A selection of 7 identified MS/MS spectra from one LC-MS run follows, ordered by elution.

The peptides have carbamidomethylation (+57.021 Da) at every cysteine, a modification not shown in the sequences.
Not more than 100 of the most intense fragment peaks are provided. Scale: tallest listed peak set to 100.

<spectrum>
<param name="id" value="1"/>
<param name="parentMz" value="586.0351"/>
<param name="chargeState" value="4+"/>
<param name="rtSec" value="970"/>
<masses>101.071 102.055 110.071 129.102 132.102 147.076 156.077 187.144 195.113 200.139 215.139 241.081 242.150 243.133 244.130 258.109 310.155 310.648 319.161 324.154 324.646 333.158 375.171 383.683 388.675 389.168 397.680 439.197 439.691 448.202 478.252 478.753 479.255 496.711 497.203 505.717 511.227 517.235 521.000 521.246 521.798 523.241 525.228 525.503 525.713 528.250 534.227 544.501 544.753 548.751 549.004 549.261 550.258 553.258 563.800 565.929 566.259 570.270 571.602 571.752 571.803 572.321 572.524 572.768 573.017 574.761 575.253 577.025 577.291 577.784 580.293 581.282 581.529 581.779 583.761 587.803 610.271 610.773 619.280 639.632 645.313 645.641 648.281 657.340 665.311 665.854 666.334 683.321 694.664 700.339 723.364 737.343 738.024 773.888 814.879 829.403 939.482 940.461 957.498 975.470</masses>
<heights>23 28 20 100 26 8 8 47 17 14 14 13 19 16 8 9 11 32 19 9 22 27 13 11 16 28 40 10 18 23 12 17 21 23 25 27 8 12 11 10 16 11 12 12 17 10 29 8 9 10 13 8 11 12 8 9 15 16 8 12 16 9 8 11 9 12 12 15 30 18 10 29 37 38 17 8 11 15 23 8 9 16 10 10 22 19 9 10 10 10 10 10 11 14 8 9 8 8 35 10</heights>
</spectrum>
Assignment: QNREHETN[Deamidated]GVAKSDQKQEQL picked at isotope +1 (90%)
Modified residues: deamidation on N8; Explained intensity: 52%; Order taken from the database: N2-E4, S13-D14, K16-Q19
Fragment ions:
- a1, 101.071
- imm. E, 102.055
- imm. H, 110.071
- y1, 132.102
- internal AK, 200.139
- y2-H2O, 242.150
- y2-NH3, 243.133
- internal QE, 258.109
- b5-H2O++, 324.154
- b5-NH3++, 324.646
- b5++, 333.158
- b6-H2O++, 388.675
- b6-NH3++, 389.168
- b6++, 397.680
- b7-H2O++, 439.197
- b7-NH3++, 439.691
- b7++, 448.202
- b8-H2O++, 496.711
- b8-NH3++, 497.203
- b8++, 505.717
- b4-NH3, 511.227
- b14+++, 523.241
- b9-H2O++, 525.228
- b9-NH3++, 525.713
- b4, 528.250
- b9++, 534.227
- b15+++, 565.929
- b15+++ iso1, 566.259
- b10-H2O++, 574.761
- b10-NH3++, 575.253
- prec-H2O++++, 581.282
- prec-NH3++++, 581.529
- prec-NH3++++ iso1, 581.779
- b10++, 583.761
- y10++, 587.803
- b11-H2O++, 610.271
- b11-NH3++, 610.773
- b11++, 619.280
- b5-NH3, 648.281
- y12-NH3++, 657.340
- b5, 665.311
- y12++, 665.854
- b12++, 683.321
- y13++, 723.364
- y19+++, 738.024
- y14++, 773.888
- y15-H2O++, 829.403
- y8, 975.470

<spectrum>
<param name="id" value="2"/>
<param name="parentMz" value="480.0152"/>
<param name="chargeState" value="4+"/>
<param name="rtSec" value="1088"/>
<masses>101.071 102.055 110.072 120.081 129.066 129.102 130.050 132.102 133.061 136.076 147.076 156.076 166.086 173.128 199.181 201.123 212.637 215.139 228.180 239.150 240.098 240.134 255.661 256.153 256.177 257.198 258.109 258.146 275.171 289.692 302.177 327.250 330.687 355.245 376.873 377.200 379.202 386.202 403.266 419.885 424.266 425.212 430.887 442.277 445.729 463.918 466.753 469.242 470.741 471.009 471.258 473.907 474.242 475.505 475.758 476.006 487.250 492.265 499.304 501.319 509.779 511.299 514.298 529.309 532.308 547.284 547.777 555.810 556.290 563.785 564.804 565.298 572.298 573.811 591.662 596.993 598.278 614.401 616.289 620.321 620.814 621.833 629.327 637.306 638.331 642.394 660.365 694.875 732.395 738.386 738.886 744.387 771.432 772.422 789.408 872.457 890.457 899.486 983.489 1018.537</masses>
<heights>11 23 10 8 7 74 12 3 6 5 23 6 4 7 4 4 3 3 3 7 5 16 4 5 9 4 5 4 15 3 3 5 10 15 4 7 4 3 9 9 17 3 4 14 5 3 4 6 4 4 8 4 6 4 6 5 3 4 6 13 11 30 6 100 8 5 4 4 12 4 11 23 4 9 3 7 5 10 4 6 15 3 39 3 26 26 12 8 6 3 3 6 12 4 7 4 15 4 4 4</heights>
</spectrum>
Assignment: RVVSSIEQKTEGAEKKQ (99%)
Modified residues: none; Explained intensity: 65%; Order taken from the database: R1-V2
Fragment ions:
- imm. Q, 101.071
- imm. E, 102.055
- b2-NH3++, 120.081
- y1-H2O, 129.066
- y1-NH3, 130.050
- y1, 147.076
- internal SI-CO, 173.128
- internal SI, 201.123
- b4-H2O++, 212.637
- a2, 228.180
- b2-NH3, 239.150
- internal EQ-H2O, 240.098
- b5-H2O++, 256.153
- b2, 256.177
- internal KK, 257.198
- internal EQ, 258.109
- y2-NH3, 258.146
- y2, 275.171
- y5++, 302.177
- a3, 327.250
- y6++, 330.687
- b3, 355.245
- y7-H2O++, 386.202
- y3, 403.266
- b4-H2O, 424.266
- b4, 442.277
- y8++, 445.729
- prec-NH3++++, 475.758
- prec-NH3++++ iso1, 476.006
- internal EQKT, 487.250
- y9++, 509.779
- b5-H2O, 511.299
- b9++, 514.298
- b5, 529.309
- y4, 532.308
- b10-H2O++, 555.810
- y10-H2O++, 564.804
- y10-NH3++, 565.298
- y10++, 573.811
- a6, 614.401
- y11-H2O++, 629.327
- y11++, 638.331
- b6, 642.394
- y6, 660.365
- y12++, 694.875
- y13++, 738.386
- y13++ iso1, 738.886
- b7, 771.432
- y7, 789.408
- y8, 890.457
- b8, 899.486

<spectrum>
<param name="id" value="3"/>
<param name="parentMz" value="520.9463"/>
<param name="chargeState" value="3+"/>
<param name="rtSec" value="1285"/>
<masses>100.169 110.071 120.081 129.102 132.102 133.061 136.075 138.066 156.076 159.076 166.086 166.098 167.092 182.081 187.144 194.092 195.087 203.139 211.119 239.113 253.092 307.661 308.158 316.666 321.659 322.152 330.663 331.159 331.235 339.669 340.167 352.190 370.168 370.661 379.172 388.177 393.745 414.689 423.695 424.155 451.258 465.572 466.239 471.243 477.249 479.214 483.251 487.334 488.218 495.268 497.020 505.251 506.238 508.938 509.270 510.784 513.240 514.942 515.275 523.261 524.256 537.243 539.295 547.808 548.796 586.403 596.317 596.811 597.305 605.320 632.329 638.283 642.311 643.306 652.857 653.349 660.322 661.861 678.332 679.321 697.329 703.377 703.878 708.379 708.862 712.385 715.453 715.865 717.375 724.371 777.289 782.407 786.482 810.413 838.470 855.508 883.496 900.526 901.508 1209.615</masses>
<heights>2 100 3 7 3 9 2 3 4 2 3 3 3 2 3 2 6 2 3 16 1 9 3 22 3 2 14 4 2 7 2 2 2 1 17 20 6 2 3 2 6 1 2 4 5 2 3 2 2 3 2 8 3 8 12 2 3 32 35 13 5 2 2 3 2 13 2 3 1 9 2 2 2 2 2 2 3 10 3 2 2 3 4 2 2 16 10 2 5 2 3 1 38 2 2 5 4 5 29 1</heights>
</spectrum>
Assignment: HTINGHN[Deamidated]AEVRKAL (99%)
Modified residues: deamidation on N7; Explained intensity: 70%; Order taken from the database: none
Fragment ions:
- imm. H, 110.071
- y1, 132.102
- internal GH-CO, 167.092
- internal GH, 195.087
- y2, 203.139
- a2, 211.119
- b2, 239.113
- internal HN[Deamidated], 253.092
- b6-H2O++, 321.659
- b6-NH3++, 322.152
- b6++, 330.663
- y3, 331.235
- b7-H2O++, 379.172
- b7++, 388.177
- y7++, 393.745
- b8-H2O++, 414.689
- b8++, 423.695
- internal NGHN[Deamidated], 424.155
- y8++, 451.258
- b4, 466.239
- b9-H2O++, 479.214
- y4, 487.334
- b9++, 488.218
- a5, 495.268
- b5-H2O, 505.251
- b5-NH3, 506.238
- y9-H2O++, 510.784
- prec-H2O+++, 514.942
- prec-NH3+++, 515.275
- b5, 523.261
- y10-H2O++, 539.295
- y5, 586.403
- y11-H2O++, 596.317
- y11-NH3++, 596.811
- y11++, 605.320
- a6, 632.329
- b6-H2O, 642.311
- y12-H2O++, 652.857
- y12-NH3++, 653.349
- b6, 660.322
- y12++, 661.861
- y13-H2O++, 703.377
- y13-NH3++, 703.878
- y13++, 712.385
- y7, 786.482
- y8-H2O, 883.496
- y8, 901.508

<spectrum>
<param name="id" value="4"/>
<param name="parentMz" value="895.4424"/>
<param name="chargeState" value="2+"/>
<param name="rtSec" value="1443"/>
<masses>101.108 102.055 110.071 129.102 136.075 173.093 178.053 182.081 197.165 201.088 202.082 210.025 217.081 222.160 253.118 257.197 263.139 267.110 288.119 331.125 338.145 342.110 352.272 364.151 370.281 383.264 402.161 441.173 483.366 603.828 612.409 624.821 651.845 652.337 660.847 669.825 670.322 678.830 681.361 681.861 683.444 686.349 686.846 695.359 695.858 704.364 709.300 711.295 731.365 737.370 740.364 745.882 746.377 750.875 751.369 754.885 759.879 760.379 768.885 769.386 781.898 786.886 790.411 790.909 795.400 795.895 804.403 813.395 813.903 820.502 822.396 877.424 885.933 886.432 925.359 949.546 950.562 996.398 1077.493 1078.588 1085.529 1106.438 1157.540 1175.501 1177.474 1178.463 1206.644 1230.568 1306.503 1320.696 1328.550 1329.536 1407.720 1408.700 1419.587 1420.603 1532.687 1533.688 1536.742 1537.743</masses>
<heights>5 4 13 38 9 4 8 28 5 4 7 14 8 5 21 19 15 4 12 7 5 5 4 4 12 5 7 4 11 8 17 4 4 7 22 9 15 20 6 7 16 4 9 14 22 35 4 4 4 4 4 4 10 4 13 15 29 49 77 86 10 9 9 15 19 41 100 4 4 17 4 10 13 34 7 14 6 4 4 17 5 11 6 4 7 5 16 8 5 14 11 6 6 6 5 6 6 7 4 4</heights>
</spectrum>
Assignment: KKLLEAHEEQNSEAY picked at isotope +1 (99%)
Modified residues: none; Explained intensity: 70%; Order taken from the database: none
Fragment ions:
- a1, 101.108
- imm. E, 102.055
- imm. H, 110.071
- imm. Y, 136.075
- internal EA-CO, 173.093
- y1, 182.081
- internal EA, 201.088
- internal NS, 202.082
- internal SE, 217.081
- y2, 253.118
- b2, 257.197
- internal HE, 267.110
- internal SEA, 288.119
- internal NSE, 331.125
- internal EAH, 338.145
- b3-H2O, 352.272
- y3-H2O, 364.151
- b3, 370.281
- internal NSEA, 402.161
- b4, 483.366
- b10++, 603.828
- b5, 612.409
- b11-H2O++, 651.845
- b11-NH3++, 652.337
- b11++, 660.847
- b6, 683.444
- b12-H2O++, 695.359
- b12-NH3++, 695.858
- b12++, 704.364
- y6, 711.295
- b13-H2O++, 759.879
- b13-NH3++, 760.379
- b13++, 768.885
- b13++ iso1, 769.386
- b14-H2O++, 795.400
- b14-NH3++, 795.895
- b14++, 804.403
- b7, 820.502
- prec-H2O++, 885.933
- prec-NH3++, 886.432
- b8, 949.546
- b9, 1078.588
- y9, 1106.438
- y10, 1177.474
- b10, 1206.644
- b11, 1320.696
- b12, 1407.720
- y13, 1532.687
- y13 iso1, 1533.688

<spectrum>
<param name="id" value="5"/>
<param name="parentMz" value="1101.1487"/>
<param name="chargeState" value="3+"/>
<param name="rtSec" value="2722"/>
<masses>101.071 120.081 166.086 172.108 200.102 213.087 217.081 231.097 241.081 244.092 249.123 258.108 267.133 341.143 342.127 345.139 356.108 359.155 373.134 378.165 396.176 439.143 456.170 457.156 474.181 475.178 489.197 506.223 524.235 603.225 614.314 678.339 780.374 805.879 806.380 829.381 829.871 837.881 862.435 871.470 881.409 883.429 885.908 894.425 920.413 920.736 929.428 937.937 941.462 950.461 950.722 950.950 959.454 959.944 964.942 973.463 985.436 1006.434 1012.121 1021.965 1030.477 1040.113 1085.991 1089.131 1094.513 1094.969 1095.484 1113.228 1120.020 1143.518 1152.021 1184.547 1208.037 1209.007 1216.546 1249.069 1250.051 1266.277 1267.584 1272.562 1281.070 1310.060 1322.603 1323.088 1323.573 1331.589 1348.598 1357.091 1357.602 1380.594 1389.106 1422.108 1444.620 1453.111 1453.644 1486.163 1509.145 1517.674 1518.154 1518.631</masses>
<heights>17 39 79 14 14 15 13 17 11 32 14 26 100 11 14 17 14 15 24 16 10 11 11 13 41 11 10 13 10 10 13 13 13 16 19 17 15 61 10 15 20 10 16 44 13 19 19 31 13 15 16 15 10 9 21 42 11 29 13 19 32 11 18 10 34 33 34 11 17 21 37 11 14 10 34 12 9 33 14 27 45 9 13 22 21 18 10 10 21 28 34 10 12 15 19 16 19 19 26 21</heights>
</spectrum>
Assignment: QAANERNVSTRQGM[Oxidation]DLSANQDEETDQETF picked at isotope +1 (99%)
Modified residues: oxidation on M14; Explained intensity: 64%; Order taken from the database: Q1-A2, A3-V8, S9-R11, G13-M14
Fragment ions:
- a1, 101.071
- imm. F, 120.081
- y1, 166.086
- a2, 172.108
- b2, 200.102
- internal ET-H2O, 213.087
- internal TD, 217.081
- internal ET, 231.097
- internal NE, 244.092
- y2-H2O, 249.123
- internal QE, 258.108
- y2, 267.133
- internal QET-H2O, 341.143
- internal TDQ, 345.139
- internal QET, 359.155
- internal QDE, 373.134
- y3-H2O, 378.165
- y3, 396.176
- internal ETDQ, 474.181
- y4-H2O, 506.223
- y4, 524.235
- b11++, 614.314
- b12++, 678.339
- b14++, 780.374
- b15-NH3++, 829.381
- b15++, 837.881
- b8, 883.429
- b16-NH3++, 885.908
- b16++, 894.425
- b17-NH3++, 929.428
- b17++, 937.937
- b18-NH3++, 964.942
- b18++, 973.463
- b19-NH3++, 1021.965
- b19++, 1030.477
- b20-NH3++, 1085.991
- b20++, 1094.513
- b21-NH3++, 1143.518
- b21++, 1152.021
- b22-NH3++, 1208.037
- b22++, 1216.546
- y22-H2O++, 1250.051
- b23-NH3++, 1272.562
- b23++, 1281.070
- b24-H2O++, 1322.603
- b24-NH3++, 1323.088
- b24++, 1331.589
- b25-NH3++, 1380.594
- b25++, 1389.106
- b26-NH3++, 1444.620
- b26++, 1453.111
- b27-NH3++, 1509.145
- b27++, 1517.674

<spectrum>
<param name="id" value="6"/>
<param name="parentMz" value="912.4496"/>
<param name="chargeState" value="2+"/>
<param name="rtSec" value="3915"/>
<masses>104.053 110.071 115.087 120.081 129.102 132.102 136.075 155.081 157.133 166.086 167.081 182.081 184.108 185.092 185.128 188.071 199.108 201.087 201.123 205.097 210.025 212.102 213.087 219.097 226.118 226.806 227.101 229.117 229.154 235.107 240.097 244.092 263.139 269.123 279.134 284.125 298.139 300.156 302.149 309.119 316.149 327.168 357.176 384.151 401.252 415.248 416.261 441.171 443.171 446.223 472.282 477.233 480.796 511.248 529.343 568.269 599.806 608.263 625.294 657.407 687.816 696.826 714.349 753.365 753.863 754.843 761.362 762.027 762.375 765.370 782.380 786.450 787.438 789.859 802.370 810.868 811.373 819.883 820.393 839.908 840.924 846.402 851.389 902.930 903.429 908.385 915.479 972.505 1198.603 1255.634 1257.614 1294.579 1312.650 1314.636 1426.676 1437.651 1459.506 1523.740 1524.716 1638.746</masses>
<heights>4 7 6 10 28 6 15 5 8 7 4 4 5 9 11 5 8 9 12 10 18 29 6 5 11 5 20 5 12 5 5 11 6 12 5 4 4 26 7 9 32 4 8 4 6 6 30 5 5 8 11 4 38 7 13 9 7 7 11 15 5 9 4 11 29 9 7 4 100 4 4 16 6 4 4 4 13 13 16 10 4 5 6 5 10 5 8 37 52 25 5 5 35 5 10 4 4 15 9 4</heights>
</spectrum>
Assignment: LADPNGGPEGEEQIRGAL picked at isotope +1 (99%)
Modified residues: none; Explained intensity: 59%; Order taken from the database: L1-A2, P8-E9
Fragment ions:
- y1, 132.102
- internal GP, 155.081
- a2, 157.133
- internal PN-CO, 184.108
- internal DP-CO, 185.092
- b2, 185.128
- internal PE-CO, 199.108
- internal PN, 212.102
- internal DP, 213.087
- internal PE, 227.101
- internal PNG, 269.123
- internal ADP, 284.125
- b3, 300.156
- internal DPNG, 384.151
- y4, 416.261
- b5, 511.248
- y5, 529.343
- b6, 568.269
- y11++, 599.806
- b7-NH3, 608.263
- b7, 625.294
- y6, 657.407
- y15-H2O++, 753.365
- y15-NH3++, 753.863
- y15++, 762.375
- b15++, 782.380
- y7, 786.450
- b16-NH3++, 802.370
- b16++, 810.868
- y16-NH3++, 811.373
- y16++, 819.883
- b17++, 846.402
- b9, 851.389
- prec-H2O++, 902.930
- prec-NH3++, 903.429
- y8, 915.479
- y9, 972.505
- y11, 1198.603
- y12, 1255.634
- b13, 1294.579
- y13, 1312.650
- y14, 1426.676
- y15, 1523.740
- y16, 1638.746

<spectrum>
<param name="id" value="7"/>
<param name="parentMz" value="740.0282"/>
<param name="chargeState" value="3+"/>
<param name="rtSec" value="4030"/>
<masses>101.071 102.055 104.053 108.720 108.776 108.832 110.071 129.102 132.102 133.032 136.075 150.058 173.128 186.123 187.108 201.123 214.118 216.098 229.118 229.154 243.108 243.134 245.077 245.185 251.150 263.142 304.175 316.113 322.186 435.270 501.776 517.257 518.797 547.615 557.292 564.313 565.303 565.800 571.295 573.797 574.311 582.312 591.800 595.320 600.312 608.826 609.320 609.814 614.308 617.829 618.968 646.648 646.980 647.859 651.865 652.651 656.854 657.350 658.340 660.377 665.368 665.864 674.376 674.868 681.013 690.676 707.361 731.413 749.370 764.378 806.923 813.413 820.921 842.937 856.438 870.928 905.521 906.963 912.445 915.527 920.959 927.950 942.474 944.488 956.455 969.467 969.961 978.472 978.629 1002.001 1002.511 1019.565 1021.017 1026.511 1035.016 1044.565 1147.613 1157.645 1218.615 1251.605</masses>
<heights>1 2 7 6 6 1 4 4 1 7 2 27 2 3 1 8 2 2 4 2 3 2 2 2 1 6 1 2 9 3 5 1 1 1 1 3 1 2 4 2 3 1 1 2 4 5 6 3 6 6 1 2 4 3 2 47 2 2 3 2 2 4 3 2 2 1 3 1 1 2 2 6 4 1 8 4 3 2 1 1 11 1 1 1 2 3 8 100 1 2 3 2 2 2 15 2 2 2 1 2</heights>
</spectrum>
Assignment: TNDKARVEVERDNLAEDIM (99%)
Modified residues: none; Explained intensity: 47%; Order taken from the database: T1-N2, K4-D12
Fragment ions:
- imm. E, 102.055
- imm. M, 104.053
- y1, 150.058
- internal VE-CO, 201.123
- b2, 216.098
- internal VE, 229.118
- internal ED, 245.077
- y2, 263.142
- internal AED, 316.113
- b12++, 707.361
- b13++, 764.378
- b14++, 820.921
- b15++, 856.438
- b16-NH3++, 912.445
- b16++, 920.959
- y16++, 944.488
- b17-H2O++, 969.467
- b17-NH3++, 969.961
- b17++, 978.472
- y17++, 1002.001
- y17++ iso1, 1002.511
- b18-NH3++, 1026.511
- b18++, 1035.016

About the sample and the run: Origin (species): Homo sapiens. Proteolytic enzyme: chymotrypsin. For these measurements the instrument was Q Exactive Plus and fragmentation was done by HCD.